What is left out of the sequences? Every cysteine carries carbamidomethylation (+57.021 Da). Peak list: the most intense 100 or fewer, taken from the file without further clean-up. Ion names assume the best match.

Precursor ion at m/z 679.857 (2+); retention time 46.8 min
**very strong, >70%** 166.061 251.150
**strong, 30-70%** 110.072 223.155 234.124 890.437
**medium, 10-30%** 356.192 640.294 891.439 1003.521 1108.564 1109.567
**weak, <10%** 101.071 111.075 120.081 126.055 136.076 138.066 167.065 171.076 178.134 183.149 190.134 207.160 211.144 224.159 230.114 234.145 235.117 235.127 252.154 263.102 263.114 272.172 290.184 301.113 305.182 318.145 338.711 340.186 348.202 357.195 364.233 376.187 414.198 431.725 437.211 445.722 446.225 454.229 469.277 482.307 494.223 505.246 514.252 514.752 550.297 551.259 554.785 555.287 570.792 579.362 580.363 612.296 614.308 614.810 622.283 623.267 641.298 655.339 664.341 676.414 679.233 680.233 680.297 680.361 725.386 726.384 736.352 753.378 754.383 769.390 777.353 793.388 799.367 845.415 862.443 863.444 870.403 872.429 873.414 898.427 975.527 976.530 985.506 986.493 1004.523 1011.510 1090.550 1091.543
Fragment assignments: 356.192: y(3), 469.277: y(4), 655.339: y(6), 769.390: y(7), 898.427: y(8), 1011.510: y(9), 1108.564: y(10), 554.785: y(10)(2+), 251.150: b(2), 348.202: b(3), 890.437: b(8), 445.722: b(8)(2+), 1003.521: b(9), 570.792: b(10)(2+), 376.187: y(7)-H2O(2+), 1090.550: y(10)-H2O, 614.308: y(11)-H2O(2+), 872.429: b(8)-H2O, 873.414: b(8)-NH3, 437.211: b(8)-NH3(2+), 985.506: b(9)-H2O, 986.493: b(9)-NH3, 223.155: a(2), 862.443: a(8), 975.527: a(9), 183.149: internal-PL-CO, 211.144: internal-PL, 235.117: internal-HP, 301.113: internal-ENG, 340.186: internal-PLE, 364.233: internal-IHI, 414.198: internal-LENG, 454.229: internal-PLEN, 640.294: internal-PLENGE, 110.072: Imm-H, 111.075: Imm-H+i, 224.159: a(2)+i, 252.154: b(2)+i, 357.195: y(3)+i, 446.225: b(8)(2+)+i, 555.287: y(10)(2+)+i, 614.810: y(11)-H2O(2+)+i, 641.298: internal-PLENGE+i, 863.444: a(8)+i, 891.439: b(8)+i, 976.530: a(9)+i, 1004.523: b(9)+i, 1109.567: y(10)+i
Top hit: IHPLENGEIHIS
Est. probability: 0.99
Modified residues: none; Elemental formula: C60H95N17O19; Matched intensity: 63%; Backbone bonds with an ion: 8 of 11; Taxon: Homo sapiens; Observed mass: 1357.699 Da

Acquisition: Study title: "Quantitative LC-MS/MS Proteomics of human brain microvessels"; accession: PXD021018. Sample species: Homo sapiens. Experimental condition: material: brain microvessels; extract: tryptic peptides (FASP). Digestion protease: trypsin. Instrument = Q Exactive HF; fragmentation = HCD.